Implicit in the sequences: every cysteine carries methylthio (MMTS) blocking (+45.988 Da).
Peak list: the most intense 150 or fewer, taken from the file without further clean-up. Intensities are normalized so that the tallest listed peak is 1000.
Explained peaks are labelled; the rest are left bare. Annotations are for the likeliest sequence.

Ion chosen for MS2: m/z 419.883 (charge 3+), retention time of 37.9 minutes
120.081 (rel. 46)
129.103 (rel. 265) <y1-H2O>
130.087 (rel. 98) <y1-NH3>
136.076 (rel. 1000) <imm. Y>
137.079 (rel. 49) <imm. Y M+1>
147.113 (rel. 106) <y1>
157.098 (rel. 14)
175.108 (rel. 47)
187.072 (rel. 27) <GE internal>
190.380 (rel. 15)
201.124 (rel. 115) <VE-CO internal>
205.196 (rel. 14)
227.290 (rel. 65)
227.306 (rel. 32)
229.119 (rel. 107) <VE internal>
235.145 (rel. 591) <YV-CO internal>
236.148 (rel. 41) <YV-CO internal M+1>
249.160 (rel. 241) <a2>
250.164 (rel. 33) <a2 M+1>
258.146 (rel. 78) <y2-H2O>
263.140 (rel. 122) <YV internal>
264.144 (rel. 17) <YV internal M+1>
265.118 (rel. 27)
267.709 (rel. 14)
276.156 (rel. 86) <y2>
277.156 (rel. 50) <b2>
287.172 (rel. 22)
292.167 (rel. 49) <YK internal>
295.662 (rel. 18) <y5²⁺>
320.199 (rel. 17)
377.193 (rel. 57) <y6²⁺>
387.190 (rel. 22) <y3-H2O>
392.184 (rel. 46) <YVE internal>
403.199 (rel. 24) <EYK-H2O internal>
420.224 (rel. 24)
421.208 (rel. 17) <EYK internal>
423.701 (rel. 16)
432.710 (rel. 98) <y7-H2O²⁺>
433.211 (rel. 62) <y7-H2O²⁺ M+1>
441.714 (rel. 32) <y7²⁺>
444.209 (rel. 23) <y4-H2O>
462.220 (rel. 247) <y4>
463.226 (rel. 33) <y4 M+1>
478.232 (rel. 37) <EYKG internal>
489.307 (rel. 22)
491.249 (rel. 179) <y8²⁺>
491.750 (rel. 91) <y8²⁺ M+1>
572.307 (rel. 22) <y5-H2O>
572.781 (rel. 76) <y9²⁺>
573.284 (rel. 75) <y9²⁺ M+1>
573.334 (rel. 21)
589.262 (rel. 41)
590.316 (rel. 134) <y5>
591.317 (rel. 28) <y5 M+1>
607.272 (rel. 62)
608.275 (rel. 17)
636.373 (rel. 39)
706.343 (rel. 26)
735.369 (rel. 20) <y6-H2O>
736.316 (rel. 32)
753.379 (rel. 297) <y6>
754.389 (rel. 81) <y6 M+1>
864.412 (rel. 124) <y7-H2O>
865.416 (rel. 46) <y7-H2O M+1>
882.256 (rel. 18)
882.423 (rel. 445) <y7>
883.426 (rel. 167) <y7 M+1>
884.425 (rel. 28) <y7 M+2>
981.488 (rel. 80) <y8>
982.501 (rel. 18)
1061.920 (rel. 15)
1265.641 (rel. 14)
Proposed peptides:
  IYVEYKGEEK 99%
Modified residues: none
Chemical formula: C58H88N12O19
Calculated mass: 1256.6289 Da
Cleavages seen: 8 of 9
Observed mass: 1256.627 Da
Order not fixed by the main ion series: G7-E8

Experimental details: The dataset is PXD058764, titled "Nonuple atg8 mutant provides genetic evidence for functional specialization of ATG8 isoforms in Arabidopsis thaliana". Sampled organism(s): Arabidopsis thaliana. Sample conditions: strain: Col-0; material: seedlings, 7-day-old; extract: streptavidin pull-down of biotinylated proteins, on-bead trypsin digest. Enzyme: trypsin. Fragmentation was carried out by HCD, with Orbitrap Exploris 480 as the instrument.